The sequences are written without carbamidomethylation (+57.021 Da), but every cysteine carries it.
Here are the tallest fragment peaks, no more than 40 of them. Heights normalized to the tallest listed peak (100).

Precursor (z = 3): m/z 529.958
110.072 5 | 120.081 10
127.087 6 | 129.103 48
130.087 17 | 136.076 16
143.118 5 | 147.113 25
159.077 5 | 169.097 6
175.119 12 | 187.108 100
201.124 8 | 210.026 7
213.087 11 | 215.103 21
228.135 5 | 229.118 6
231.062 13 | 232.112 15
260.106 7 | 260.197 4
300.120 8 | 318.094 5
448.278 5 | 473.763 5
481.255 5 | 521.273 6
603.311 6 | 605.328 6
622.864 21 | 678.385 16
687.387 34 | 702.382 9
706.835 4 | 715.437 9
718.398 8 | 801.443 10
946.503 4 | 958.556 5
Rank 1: DVEGTKDKGPLSTLK (prob. 99%)
Modifications: none
Molecular formula: C68H118N18O25
Theoretical neutral mass: 1586.8516 Da
Bonds covered: 7 of 14
Protein: Plastid lipid-associated protein/fibrillin conserved domain-containing protein (Esi_0033_0059, D7FXJ9)
Position in protein: 225-239
Measured neutral mass: 1586.852 Da
Assignments: 129.103 [y(1)-H2O], 130.087 [y(1)-NH3], 147.113 [y(1)], 159.077 [int(GT)], 187.108 [a(2)], 201.124 [int(LS)], 215.103 [b(2)], 229.118 [int(VE)], 260.197 [y(2)], 448.278 [y(4)], 622.864 [y(12)(2+)], 678.385 [y(13)-H2O(2+)], 687.387 [y(13)(2+)], 715.437 [y(7)], 958.556 [y(9)]

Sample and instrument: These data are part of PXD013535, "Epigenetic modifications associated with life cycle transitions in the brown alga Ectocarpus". The biological source of the sample is Ectocarpus siliculosus. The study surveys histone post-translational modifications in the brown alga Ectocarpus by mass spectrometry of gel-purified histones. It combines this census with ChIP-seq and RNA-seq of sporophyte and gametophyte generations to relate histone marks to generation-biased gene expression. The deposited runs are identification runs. The sample: strain: Ec32; material: histones from isolated nuclei; extract: acid-extracted histones, SDS-PAGE gel band, protease digest. Digest: trypsin. MS2 spectra: HCD, acquired on Q Exactive HF-X.